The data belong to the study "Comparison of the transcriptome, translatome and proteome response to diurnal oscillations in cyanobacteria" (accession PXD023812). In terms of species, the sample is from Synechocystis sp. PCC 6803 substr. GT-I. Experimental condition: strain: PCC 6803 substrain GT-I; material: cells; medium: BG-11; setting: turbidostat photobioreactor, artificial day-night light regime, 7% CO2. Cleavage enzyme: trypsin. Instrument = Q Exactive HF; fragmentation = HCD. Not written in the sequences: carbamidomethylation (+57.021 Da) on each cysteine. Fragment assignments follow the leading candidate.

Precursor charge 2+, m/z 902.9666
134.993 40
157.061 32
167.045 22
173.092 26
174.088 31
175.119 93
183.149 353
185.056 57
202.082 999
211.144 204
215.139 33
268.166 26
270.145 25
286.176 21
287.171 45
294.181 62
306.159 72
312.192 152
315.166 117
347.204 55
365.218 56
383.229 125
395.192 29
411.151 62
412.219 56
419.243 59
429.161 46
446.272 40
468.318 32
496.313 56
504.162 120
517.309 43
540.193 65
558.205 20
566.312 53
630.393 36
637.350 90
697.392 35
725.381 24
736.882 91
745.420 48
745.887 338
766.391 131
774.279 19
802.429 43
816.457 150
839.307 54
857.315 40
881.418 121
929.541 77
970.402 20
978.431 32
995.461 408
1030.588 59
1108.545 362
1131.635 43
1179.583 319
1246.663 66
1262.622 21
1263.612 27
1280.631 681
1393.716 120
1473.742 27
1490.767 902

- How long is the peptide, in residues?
  16 residues.

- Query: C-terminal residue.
  Arginine, i.e. R.

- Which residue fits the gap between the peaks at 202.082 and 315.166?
  Gap: 113.084 | Match: leucine or isoleucine (L/I) | Residue mass: 113.084

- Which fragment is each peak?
    173.092 internal TA
  174.088 a2
  175.119 y1
  183.149 internal IP-CO
  185.056 b2-NH3
  202.082 b2
  211.144 internal IP
  215.139 internal IT
  268.166 internal ITA-H2O
  286.176 internal ITA
  287.171 a3
  294.181 internal PIT-H2O
  306.159 y2
  312.192 internal PIT
  315.166 b3
  383.229 internal PITA
  395.192 b4-NH3
  412.219 b4
  419.243 y3
  496.313 internal PITAL
  566.312 y4
  637.350 y5
  697.392 b7
  736.882 y13-H2O 2+
  745.887 y13 2+
  766.391 y6
  802.429 y14 2+
  881.418 y7
  978.431 y8-NH3
  995.461 y8
  1108.545 y9
  1179.583 y10
  1262.622 y11-H2O
  1263.612 y11-NH3
  1280.631 y11
  1393.716 y12
  1473.742 y13-NH3
  1490.767 y13

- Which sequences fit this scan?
  SNIPITALNDEAFIMR - confident

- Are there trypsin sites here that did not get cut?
  None present.